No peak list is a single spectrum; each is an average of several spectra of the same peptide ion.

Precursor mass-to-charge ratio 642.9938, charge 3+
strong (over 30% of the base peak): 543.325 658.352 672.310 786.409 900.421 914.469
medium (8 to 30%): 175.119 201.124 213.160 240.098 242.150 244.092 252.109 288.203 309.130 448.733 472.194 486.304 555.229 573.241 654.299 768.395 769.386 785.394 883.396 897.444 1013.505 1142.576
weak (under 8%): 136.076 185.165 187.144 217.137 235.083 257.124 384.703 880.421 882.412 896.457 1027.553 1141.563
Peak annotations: 175.119 -> y(1) +R, 288.203 -> y(2) +I, 486.304 -> y(4) +PT, 543.325 -> y(5) +G, 658.352 -> y(6) +D, 786.409 -> y(7) +Q, 914.469 -> y(8) +Q, 1027.553 -> y(9) +I, 1142.576 -> y(10) +D, 252.109 -> b(2) +NH, 309.130 -> b(3) +G, 472.194 -> b(4) +Y, 573.241 -> b(5) +T, 672.310 -> b(6) +V, 785.394 -> b(7) +L, 900.421 -> b(8) +D, 1013.505 -> b(9) +I, 1141.563 -> b(10) +Q, 769.386 -> y(7)-NH3, 384.703 -> y(7)-H2O++, 896.457 -> y(8)-H2O, 897.444 -> y(8)-NH3, 448.733 -> y(8)-H2O++, 235.083 -> b(2)-NH3, 555.229 -> b(5)-H2O, 654.299 -> b(6)-H2O, 882.412 -> b(8)-H2O, 883.396 -> b(8)-NH3, 185.165 -> int. VL-CO, 201.124 -> int. TV, 213.160 -> int. VL, 242.150 -> int. IQ, 244.092 -> int. QD, 257.124 -> int. QQ, 136.076 -> imm Y
Peptide: NHGYTVLDIQQDGPTIR, 99%
Formula: C83H131N25O28; Calculated monoisotopic mass: 1925.9595 Da; Backbone bonds with an ion: 14 of 16; From protein: Putative sulfur carrier protein YedF (yedF, P0AA31); Species: Escherichia coli

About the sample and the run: Taxon: Escherichia coli. MS2 fragmentation method: HCD.